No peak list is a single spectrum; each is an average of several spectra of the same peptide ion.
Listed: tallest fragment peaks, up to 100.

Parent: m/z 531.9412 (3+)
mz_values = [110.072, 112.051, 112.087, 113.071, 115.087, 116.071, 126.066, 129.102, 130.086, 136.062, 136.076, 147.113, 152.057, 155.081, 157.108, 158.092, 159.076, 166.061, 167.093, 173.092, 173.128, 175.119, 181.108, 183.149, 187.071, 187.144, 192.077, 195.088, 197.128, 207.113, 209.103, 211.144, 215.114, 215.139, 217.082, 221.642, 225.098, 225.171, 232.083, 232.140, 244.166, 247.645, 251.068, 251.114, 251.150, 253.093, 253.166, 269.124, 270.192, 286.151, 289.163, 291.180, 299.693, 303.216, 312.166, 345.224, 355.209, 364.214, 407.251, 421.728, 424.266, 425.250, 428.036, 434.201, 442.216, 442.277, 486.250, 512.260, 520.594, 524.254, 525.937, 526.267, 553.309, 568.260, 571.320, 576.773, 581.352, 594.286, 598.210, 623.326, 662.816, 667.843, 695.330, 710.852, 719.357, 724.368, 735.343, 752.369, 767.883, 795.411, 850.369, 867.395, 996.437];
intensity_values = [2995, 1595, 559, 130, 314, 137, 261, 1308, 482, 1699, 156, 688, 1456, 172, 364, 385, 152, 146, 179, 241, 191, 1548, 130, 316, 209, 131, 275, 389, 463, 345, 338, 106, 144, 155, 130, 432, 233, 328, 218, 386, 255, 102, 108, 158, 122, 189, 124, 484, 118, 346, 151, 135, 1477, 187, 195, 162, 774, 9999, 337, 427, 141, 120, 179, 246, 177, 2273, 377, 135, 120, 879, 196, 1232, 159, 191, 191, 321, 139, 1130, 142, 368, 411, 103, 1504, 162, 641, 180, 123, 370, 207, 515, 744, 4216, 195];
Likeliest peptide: RIHSEEDERPIGR, high
Theoretical neutral mass: 1592.8019 Da; Stretches of unproven order: none
Interpreted peaks: Imm-H (110.072), Imm-R-NH3 (112.087), y1-H2O (157.108), y1-NH3 (158.092), y1 (175.119), internal-PI-CO (183.149), internal-PI (211.144), y2-NH3 (215.114), internal-SE (217.082), y4++ (221.642), internal-HS (225.098), y2 (232.140), b4++ (247.645), internal-IH (251.150), b2-NH3 (253.166), b2 (270.192), internal-ER (286.151), y5-NH3++ (291.180), y5++ (299.693), b5++ (312.166), y3 (345.224), y6-H2O++ (355.209), y6++ (364.214), b3 (407.251), y7++ (421.728), y4-H2O (424.266), y4-NH3 (425.250), b7++ (434.201), y11+++ (442.216), y4 (442.277), y8++ (486.250), parent-H2O+++ (525.937), parent-NH3+++ (526.267), b9-NH3++ (568.260), b9++ (576.773), y5-NH3 (581.352), y10++ (594.286), b5 (623.326), y11++ (662.816), y12++ (719.357), a6 (724.368), b6-NH3 (735.343), b6 (752.369), b7-NH3 (850.369), b7 (867.395), b8 (996.437)

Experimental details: Sample source (organism): Escherichia coli. The technique used to fragment the peptides was HCD.